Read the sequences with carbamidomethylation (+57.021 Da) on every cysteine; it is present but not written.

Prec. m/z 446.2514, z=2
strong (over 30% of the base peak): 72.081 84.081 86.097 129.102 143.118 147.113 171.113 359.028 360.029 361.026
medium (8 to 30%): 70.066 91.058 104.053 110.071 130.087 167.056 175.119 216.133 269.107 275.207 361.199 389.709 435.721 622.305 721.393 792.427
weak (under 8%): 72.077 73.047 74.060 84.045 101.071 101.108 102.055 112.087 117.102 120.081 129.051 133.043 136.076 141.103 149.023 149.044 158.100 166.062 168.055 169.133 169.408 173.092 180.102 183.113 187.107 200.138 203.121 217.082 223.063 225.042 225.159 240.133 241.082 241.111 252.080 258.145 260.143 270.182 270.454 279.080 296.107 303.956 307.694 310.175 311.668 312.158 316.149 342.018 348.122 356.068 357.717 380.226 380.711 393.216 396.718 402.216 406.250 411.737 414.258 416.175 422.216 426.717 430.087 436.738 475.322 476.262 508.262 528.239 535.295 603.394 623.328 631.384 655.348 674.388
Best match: VAVSEMKK
Reliability: 99%
Modifications: none | Chemical formula: C38H70N10O12S | Explained intensity: 46% | Backbone bonds with an ion: 7 of 7 | Protein match: Cytoplasmic aconitate hydratase (Aco1, P28271) | Organism: Mus musculus
What each peak is: immonium V at 72.081; y1-H2O+ at 129.102; a2+ at 143.118; b2+ at 171.113; immonium K-NH3 at 84.081; y1+ at 147.113; y6+ at 721.393; y1-NH3+ at 130.087; immonium M at 104.053; y7+ at 792.427; y2+ at 275.207; y6++ at 361.199; immonium E-H2O at 84.045; immonium E at 102.055; y7++ at 396.718; y3+ at 406.250; y4+ at 535.295; int. AVS at 258.145; int. AVS-H2O at 240.133; int. VSE at 316.149; int. SEM at 348.122; immonium K at 101.108; y5++ at 311.668; b3+ at 270.182

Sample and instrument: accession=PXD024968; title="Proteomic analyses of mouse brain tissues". Derived from Mus musculus. The proteins were cleaved with trypsin. The spectra come from Q Exactive HF, and fragmentation was by HCD.